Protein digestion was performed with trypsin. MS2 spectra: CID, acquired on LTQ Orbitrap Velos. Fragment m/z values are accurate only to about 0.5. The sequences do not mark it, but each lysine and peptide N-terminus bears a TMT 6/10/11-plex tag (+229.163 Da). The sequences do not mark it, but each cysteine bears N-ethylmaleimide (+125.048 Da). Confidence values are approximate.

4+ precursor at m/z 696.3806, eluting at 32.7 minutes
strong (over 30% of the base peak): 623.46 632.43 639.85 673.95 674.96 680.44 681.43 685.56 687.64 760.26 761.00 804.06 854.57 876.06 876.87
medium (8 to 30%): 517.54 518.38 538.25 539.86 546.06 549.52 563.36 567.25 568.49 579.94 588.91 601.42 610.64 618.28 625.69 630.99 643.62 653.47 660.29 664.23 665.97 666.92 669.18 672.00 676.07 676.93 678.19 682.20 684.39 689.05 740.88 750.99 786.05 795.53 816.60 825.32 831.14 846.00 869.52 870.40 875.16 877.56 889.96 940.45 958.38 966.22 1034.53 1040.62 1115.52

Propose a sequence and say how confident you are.
SRTESITATSPASMVGGKPGSFR [high]

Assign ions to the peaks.
563.36 (y(5)) | 1034.53 (y(8)) | 804.06 (y(14)++) | 854.57 (y(15)++) | 889.96 (y(16)++) | 940.45 (y(17)++) | 1040.62 (y(19)++) | 538.25 (b(8)++) | 588.91 (b(9)++) | 632.43 (b(10)++) | 875.16 (b(15)++) | 760.26 (b(13)++ or y(13)++)

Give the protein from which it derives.
Insulin receptor substrate 1 (Irs1, P35569), residues 298 to 320.

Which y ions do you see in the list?
y5, y8, y14, y15, y16, y17 and y19.

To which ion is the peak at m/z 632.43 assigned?
The ion observed at m/z 632.43 is b(10)++. It represents the first 10 residues (SRTESITATS), charge 2+.

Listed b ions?
b8, b9, b10 and b15.